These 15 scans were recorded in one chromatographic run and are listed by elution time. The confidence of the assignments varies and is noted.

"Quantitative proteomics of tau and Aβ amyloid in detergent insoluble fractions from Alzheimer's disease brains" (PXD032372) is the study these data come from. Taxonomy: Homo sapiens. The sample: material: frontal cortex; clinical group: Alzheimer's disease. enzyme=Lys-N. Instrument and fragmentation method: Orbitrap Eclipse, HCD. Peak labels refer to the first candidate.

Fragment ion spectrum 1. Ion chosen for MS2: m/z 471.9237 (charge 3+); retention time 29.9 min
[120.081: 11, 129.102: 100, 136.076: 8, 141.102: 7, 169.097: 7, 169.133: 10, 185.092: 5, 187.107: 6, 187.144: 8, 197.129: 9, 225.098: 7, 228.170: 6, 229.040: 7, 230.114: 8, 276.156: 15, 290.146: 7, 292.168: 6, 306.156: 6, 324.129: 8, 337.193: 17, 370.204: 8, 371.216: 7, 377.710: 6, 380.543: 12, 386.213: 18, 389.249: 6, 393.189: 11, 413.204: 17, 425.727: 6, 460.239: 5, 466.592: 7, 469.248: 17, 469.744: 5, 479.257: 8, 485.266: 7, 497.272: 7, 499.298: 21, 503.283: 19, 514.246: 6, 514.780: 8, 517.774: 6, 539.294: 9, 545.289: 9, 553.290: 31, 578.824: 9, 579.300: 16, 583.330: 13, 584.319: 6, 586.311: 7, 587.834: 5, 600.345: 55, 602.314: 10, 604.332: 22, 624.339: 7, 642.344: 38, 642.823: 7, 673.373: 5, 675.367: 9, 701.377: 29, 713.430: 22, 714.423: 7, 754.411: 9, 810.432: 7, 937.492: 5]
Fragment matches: [(642.344, "b6"), (604.332, "y6"), (503.283, "y5"), (276.156, "y2"), (754.411, "y8-18"), (675.367, "y7"), (370.204, "b7^2"), (810.432, "b8"), (624.339, "b6-18"), (485.266, "y5-18"), (377.710, "y8-18^2")]
Peptide: KTPVTDPATGAVKE
Confidence in the match: 90%
Also possible: nothing close
Mass error: -1.3 ppm
Bond coverage: 5 of 13
Protein: Very long-chain specific acyl-CoA dehydrogenase, mitochondrial (ACADVL, P49748)
Residues: 264-277

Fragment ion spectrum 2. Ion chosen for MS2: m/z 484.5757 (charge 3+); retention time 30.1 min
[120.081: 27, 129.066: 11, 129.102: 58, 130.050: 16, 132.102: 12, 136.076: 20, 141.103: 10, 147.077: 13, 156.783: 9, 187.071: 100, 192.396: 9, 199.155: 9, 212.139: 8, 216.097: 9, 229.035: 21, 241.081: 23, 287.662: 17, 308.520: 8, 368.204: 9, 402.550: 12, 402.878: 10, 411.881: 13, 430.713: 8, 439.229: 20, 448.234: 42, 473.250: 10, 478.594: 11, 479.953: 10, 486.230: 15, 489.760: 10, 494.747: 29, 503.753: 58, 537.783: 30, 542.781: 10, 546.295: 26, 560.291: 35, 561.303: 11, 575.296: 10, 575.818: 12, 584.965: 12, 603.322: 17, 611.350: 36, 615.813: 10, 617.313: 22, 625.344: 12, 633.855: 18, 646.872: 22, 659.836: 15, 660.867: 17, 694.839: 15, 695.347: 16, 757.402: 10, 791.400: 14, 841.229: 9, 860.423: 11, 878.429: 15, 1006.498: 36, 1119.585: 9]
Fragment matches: [(187.071, "y2-18"), (503.753, "b8^2"), (1006.498, "b8"), (560.291, "b9^2"), (494.747, "b8-18^2"), (120.081, "imm. F"), (878.429, "b7"), (791.400, "b6"), (561.303, "b4"), (860.423, "b7-18"), (615.813, "b10-17^2"), (1119.585, "b9"), (430.713, "b7-18^2")]
Peptide: KREFTESQLQEG
Confidence in the match: 90%
Also possible: nothing close
Mass error: +0.0 ppm
Bond coverage: 5 of 11
Protein: Transgelin (TAGLN, Q01995)
Residues: 160-171

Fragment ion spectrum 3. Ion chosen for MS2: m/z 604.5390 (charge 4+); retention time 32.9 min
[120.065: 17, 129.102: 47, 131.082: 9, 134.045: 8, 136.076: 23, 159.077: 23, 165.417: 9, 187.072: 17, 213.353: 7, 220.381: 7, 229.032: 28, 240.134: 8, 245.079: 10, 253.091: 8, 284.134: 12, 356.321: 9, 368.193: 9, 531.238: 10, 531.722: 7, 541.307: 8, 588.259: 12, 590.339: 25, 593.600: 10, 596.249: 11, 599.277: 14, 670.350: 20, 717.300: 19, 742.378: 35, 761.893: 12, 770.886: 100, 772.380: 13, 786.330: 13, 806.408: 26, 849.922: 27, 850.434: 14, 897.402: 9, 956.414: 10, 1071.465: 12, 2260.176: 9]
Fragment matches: [(770.886, "y15^2"), (742.378, "y14^2"), (849.922, "y17^2"), (806.408, "y16^2"), (159.077, "internal-GT"), (136.076, "imm. Y"), (670.350, "y12^2"), (717.300, "b7"), (120.065, "y1"), (187.072, "internal-GE"), (786.330, "b8-18"), (588.259, "b6"), (761.893, "y15-18^2"), (531.238, "b5"), (131.082, "internal-GT-28"), (240.134, "b2-18")]
Peptide: KEDGTGESAGGSPARSLTRSSTYT
Confidence in the match: 90%
Also possible: nothing close
Mass error: -1.7 ppm
Bond coverage: 8 of 23
Protein: Syntaphilin (SNPH, O15079)
Residues: 193-216

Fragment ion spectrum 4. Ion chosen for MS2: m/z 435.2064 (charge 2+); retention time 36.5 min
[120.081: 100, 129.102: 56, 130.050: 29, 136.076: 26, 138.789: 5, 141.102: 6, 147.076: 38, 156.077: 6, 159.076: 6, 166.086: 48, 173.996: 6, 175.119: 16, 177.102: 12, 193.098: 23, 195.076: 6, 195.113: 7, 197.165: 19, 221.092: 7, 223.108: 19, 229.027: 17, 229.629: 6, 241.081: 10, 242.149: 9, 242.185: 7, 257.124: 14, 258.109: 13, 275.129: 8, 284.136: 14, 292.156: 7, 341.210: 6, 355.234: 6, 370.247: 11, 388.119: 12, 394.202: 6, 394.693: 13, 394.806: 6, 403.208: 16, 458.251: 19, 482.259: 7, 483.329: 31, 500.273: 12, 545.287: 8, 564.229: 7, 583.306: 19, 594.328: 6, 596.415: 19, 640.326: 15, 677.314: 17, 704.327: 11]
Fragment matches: [(120.081, "imm. F"), (166.086, "y1"), (583.306, "b5-64"), (223.108, "y2"), (677.314, "y6-64"), (403.208, "precursor-64^2"), (640.326, "b6-64"), (500.273, "b4"), (704.327, "b6"), (242.185, "b2"), (564.229, "y5-64"), (482.259, "b4-18")]
Peptide: KLEEM(ox)GF
Confidence in the match: 80%
Also possible: none of these (20%)

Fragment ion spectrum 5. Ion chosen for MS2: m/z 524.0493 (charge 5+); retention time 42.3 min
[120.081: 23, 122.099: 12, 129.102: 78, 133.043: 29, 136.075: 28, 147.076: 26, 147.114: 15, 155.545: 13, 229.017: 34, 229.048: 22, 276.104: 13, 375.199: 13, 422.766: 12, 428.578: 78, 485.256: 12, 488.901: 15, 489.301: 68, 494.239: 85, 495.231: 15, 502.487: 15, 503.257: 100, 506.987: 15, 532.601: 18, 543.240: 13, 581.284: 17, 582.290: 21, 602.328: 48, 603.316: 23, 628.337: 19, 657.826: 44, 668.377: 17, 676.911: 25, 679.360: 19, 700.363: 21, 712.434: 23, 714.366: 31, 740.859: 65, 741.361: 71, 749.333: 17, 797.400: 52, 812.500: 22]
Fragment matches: [(503.257, "y4"), (494.239, "b12^3"), (741.361, "b12^2 isotope"), (740.859, "b12^2"), (797.400, "b13^2"), (602.328, "y5"), (133.043, "imm. C(cam)"), (628.337, "b5"), (375.199, "y3")]
Peptide: KRIDDGHRLC(cam)NDLM(ox)NC(cam)VQERA
Confidence in the match: 90%
Also possible: nothing close
Mass error: -0.5 ppm
Bond coverage: 6 of 20
Protein: Protein kinase C and casein kinase substrate in neurons protein 1 (PACSIN1, Q9BY11)
Residues: 30-50

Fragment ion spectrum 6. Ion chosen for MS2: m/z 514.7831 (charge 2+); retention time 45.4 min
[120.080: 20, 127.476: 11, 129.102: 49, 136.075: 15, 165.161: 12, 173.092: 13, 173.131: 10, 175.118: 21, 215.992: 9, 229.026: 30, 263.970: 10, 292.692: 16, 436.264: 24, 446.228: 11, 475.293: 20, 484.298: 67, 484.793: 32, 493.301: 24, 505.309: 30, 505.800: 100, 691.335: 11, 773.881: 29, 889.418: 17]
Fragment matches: no assignments
Peptide: unassigned

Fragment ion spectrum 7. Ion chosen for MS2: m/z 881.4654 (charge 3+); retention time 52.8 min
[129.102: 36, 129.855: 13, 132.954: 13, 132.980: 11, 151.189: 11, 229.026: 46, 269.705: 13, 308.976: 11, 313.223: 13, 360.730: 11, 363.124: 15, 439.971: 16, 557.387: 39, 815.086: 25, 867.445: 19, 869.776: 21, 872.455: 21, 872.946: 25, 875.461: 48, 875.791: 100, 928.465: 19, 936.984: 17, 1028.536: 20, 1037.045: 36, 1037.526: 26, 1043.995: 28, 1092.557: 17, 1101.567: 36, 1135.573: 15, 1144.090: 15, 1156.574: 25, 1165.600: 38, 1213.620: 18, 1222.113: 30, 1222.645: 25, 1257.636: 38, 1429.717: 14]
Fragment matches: [(875.791, "precursor-17^3"), (875.461, "precursor-18^3"), (557.387, "y4"), (1257.636, "y22^2"), (1165.600, "y20^2"), (1037.045, "y18^2"), (1222.113, "y21^2"), (815.086, "y21^3"), (1156.574, "b10"), (872.455, "y15^2"), (1028.536, "y18-17^2"), (928.465, "y16-17^2"), (1213.620, "y21-17^2"), (936.984, "y16^2"), (1092.557, "y19-17^2"), (313.223, "b3")]
Peptide: KAIEQSIEQEEGLNRSSADLRIR
Confidence in the match: 90%
Also possible: nothing close
Mass error: -1.5 ppm
Bond coverage: 8 of 22
Protein: Syntaxin-1B (STX1B, P61266)
Residues: 93-115

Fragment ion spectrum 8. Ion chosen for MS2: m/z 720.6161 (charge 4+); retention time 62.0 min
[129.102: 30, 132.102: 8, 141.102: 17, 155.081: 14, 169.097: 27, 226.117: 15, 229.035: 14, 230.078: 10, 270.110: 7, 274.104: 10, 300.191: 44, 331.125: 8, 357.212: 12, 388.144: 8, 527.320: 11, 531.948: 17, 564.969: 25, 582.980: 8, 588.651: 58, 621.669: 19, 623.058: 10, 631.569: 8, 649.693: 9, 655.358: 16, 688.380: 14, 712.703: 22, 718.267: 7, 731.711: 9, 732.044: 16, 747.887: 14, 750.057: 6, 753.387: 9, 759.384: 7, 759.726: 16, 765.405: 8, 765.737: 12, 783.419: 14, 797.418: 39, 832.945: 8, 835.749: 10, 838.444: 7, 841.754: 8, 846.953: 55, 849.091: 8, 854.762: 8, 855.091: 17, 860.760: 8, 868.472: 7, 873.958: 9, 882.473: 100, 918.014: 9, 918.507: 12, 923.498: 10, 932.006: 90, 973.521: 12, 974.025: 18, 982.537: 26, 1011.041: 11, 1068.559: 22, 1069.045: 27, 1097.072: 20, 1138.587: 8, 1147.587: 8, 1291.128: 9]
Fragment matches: [(882.473, "b16^2"), (932.006, "b17^2"), (588.651, "b16^3"), (846.953, "b15^2"), (300.191, "y3"), (797.418, "b14^2"), (169.097, "b2-17"), (982.537, "b18^2"), (564.969, "b15^3"), (712.703, "b20^3"), (1068.559, "b20^2"), (1097.072, "b21^2"), (621.669, "b17^3"), (974.025, "b18-17^2"), (141.102, "b3-18^2"), (531.948, "b14^3"), (655.358, "b18^3"), (732.044, "b21^3 isotope"), (226.117, "internal-GPA"), (155.081, "internal-GP"), (747.887, "b13^2"), (765.737, "b22^3 isotope"), (357.212, "y4"), (973.521, "b18-18^2"), (1011.041, "b19^2"), (527.320, "b5"), (230.078, "internal-ND"), (274.104, "internal-TGD"), (923.498, "b17-17^2"), (873.958, "b16-17^2"), (731.711, "b21^3"), (1291.128, "y25^2"), (1147.587, "b22^2"), (1138.587, "b22-18^2"), (331.125, "internal-TND"), (860.760, "b25^3"), (765.405, "b22^3"), (841.754, "b24^3"), (132.102, "y1"), (388.144, "internal-DGTN"), (838.444, "b15-17^2"), (270.110, "internal-DGP")]
Peptide: KGIIDSTHTEQRQVVAVTGDGTNDGPAL
Confidence in the match: 99%
Also possible: nothing close
Mass error: -2.4 ppm
Bond coverage: 15 of 27
Protein: Plasma membrane calcium-transporting ATPase 2 (ATP2B2, Q01814)
Residues: 801-828

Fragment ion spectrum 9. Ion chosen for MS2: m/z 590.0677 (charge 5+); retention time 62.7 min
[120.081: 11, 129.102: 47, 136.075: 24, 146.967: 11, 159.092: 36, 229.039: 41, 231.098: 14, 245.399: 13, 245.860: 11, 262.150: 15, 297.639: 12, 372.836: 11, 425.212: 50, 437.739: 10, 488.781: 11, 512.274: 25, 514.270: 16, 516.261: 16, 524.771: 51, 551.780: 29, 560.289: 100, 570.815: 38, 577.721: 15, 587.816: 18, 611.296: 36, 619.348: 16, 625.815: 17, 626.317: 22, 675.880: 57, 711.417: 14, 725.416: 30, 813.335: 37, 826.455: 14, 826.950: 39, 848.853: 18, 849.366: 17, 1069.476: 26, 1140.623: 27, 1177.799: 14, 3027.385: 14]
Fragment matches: [(560.289, "b9^2"), (524.771, "b8^2"), (425.212, "y3"), (813.335, "y13^2"), (611.296, "y4"), (159.092, "imm. W"), (551.780, "b9-17^2"), (1069.476, "y8"), (136.075, "imm. Y"), (626.317, "b10^2 isotope"), (848.853, "y14^2"), (625.815, "b10^2"), (516.261, "b8-17^2"), (262.150, "y2"), (297.639, "y4-17^2")]
Peptide: KEIRTQYEAMASSNMHEAEEWYRS
Confidence in the match: 90%
Also possible: nothing close
Mass error: -1.7 ppm
Bond coverage: 8 of 23
Protein: Glial fibrillary acidic protein (GFAP, P14136)
Residues: 236-259

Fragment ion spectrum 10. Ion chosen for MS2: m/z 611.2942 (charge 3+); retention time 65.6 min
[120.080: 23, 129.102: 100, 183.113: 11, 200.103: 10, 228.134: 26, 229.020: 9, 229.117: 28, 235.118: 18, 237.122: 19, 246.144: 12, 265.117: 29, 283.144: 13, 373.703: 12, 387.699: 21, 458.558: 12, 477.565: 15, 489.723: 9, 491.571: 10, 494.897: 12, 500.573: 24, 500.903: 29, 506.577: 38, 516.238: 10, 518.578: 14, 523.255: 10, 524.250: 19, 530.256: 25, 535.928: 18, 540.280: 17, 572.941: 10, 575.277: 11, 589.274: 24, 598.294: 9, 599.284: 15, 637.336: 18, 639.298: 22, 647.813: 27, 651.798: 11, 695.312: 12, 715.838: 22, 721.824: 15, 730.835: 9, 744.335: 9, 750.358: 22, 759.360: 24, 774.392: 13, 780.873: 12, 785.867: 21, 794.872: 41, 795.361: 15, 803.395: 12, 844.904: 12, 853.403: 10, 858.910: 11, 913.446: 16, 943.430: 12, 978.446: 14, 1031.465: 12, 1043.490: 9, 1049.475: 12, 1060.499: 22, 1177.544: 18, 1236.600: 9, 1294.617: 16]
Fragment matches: [(530.256, "b5"), (750.358, "b14^2"), (598.294, "b11-18^2"), (730.835, "y14^2")]
Peptide: KENSAPLEENTTGKNEA
Confidence in the match: 50%
Also possible: EKGSGGSGGGSQPRAERSQ (20%); none of these (30%)
The fragments do not clearly separate these candidates.

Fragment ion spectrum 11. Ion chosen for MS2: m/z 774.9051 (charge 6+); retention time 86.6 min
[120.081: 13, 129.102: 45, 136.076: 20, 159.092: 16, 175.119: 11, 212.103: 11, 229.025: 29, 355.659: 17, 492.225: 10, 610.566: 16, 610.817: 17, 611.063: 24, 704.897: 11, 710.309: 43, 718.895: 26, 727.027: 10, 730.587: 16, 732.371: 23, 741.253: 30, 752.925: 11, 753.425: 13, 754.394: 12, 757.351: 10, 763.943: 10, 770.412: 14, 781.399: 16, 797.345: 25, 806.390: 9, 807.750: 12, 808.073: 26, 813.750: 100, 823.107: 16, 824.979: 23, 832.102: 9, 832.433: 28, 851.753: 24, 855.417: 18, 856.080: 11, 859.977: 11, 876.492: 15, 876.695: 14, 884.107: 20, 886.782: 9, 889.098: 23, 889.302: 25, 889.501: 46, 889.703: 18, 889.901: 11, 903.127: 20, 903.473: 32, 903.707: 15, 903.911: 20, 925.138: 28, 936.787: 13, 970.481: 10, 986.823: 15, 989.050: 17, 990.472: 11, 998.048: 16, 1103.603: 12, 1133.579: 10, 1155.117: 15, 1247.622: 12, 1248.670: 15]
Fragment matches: [(813.750, "y19^3"), (832.433, "y12^2"), (718.895, "b12^2"), (851.753, "y20^3"), (732.371, "y17^3"), (824.979, "b14^2"), (136.076, "imm. Y"), (903.127, "y22^3"), (884.107, "y21^3"), (989.050, "b18-18^2"), (781.399, "y18^3"), (998.048, "b18^2"), (120.081, "imm. F"), (936.787, "y23^3"), (1103.603, "b9"), (1247.622, "y9-18"), (859.977, "b15-17^2"), (175.119, "y1"), (970.481, "y24^3")]
Peptide: KAIIEKEYQPHVIVSTTGPNPFTTLTDRELEEYRREVER
Confidence in the match: 90%
Also possible: nothing close
Mass error: -2.5 ppm
Bond coverage: 13 of 38
Protein: Alpha-adducin (ADD1, P35611)
Residues: 543-581

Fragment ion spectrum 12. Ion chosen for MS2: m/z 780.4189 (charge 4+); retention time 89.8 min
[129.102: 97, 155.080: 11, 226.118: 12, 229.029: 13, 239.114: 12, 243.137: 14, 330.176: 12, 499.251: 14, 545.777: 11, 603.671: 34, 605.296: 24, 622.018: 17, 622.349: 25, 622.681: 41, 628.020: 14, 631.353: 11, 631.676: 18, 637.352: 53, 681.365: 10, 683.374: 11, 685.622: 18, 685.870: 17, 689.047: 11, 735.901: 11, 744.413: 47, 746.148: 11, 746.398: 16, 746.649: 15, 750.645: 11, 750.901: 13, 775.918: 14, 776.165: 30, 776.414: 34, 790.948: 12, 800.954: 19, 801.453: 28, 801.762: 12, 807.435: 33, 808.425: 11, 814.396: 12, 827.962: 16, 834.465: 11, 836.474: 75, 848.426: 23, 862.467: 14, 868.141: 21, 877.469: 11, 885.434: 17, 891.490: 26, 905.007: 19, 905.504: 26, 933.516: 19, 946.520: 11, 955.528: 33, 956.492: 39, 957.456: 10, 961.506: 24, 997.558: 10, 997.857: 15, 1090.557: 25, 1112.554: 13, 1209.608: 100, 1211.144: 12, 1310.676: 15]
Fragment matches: [(1209.608, "y12"), (836.474, "b15^2"), (637.352, "b17^3"), (744.413, "b13^2"), (776.414, "precursor-17^4 isotope"), (603.671, "b16^3"), (955.528, "b17^2"), (807.435, "b23^3"), (776.165, "precursor-17^4"), (801.453, "b14^2 isotope"), (905.504, "b16^2 isotope"), (622.349, "b6-17"), (800.954, "b14^2"), (905.007, "b16^2"), (885.434, "y8"), (827.962, "b15-17^2"), (499.251, "y4"), (775.918, "precursor-18^4"), (1112.554, "y11"), (239.114, "internal-HT"), (226.118, "b2-17"), (814.396, "y7"), (330.176, "b3"), (946.520, "b17-18^2"), (155.080, "internal-PG"), (735.901, "b13-17^2")]
Peptide: KNSPLVSRLTLYDIAHTPGVAADLSHIET
Confidence in the match: 90%
Also possible: nothing close
Mass error: +0.2 ppm
Bond coverage: 11 of 28
Protein: Malate dehydrogenase, mitochondrial (MDH2, P40926)
Residues: 45-73

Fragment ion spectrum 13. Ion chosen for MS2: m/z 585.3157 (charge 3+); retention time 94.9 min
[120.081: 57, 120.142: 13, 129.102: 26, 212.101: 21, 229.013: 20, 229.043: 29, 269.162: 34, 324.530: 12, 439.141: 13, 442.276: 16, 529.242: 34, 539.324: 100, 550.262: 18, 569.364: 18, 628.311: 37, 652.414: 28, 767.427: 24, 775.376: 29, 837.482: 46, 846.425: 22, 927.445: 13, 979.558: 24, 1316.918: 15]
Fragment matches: [(120.081, "imm. F"), (837.482, "b9"), (628.311, "y5"), (529.242, "y4"), (269.162, "y2"), (775.376, "y6"), (979.558, "b11"), (846.425, "y7"), (212.101, "internal-PGG"), (569.364, "b5")]
Peptide: KVIDLPGGGAAFVMEHL
Confidence in the match: 90%
Also possible: nothing close
Mass error: +1.1 ppm
Bond coverage: 7 of 16
Protein: Fructosamine-3-kinase (FN3K, Q9H479)
Residues: 75-91

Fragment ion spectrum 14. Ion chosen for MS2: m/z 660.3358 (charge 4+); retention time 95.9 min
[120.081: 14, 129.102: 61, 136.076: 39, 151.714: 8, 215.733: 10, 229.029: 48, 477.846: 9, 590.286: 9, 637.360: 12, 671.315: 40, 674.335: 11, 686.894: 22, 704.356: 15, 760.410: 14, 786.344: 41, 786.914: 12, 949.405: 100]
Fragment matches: [(949.405, "y7"), (786.344, "y6"), (671.315, "y5"), (136.076, "imm. Y"), (686.894, "b13^2"), (704.356, "b6"), (120.081, "imm. F"), (760.410, "b14^2"), (637.360, "b12^2")]
Peptide: KVPYSELGGKTLVM(ox)AVYDFDRFS
Confidence in the match: 90%
Also possible: nothing close
Mass error: -0.3 ppm
Bond coverage: 7 of 22
Protein: Synaptotagmin-1 (SYT1, P21579)
Residues: 214-236

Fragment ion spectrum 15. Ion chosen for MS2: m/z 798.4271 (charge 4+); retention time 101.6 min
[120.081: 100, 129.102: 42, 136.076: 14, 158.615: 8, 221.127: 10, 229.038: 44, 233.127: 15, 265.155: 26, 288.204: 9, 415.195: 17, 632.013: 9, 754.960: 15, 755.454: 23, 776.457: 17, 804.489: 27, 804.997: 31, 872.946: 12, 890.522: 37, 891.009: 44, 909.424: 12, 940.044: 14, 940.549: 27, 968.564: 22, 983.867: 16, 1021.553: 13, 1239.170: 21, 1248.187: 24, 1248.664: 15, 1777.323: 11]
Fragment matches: [(120.081, "imm. F"), (129.102, "b2^2"), (890.522, "b16^2"), (804.997, "b14^2 isotope"), (804.489, "b14^2"), (940.549, "b17^2 isotope"), (265.155, "y2"), (968.564, "b8"), (1239.170, "b23-17^2"), (754.960, "b13^2"), (136.076, "imm. Y"), (940.044, "b17^2"), (1021.553, "y28^3")]
Peptide: KKNIILEEGKEILVGDVGQTVDDPYATFV
Confidence in the match: 90%
Also possible: nothing close
Mass error: -0.5 ppm
Bond coverage: 8 of 28
Protein: Cofilin-1 (CFL1, P23528)
Residues: 44-72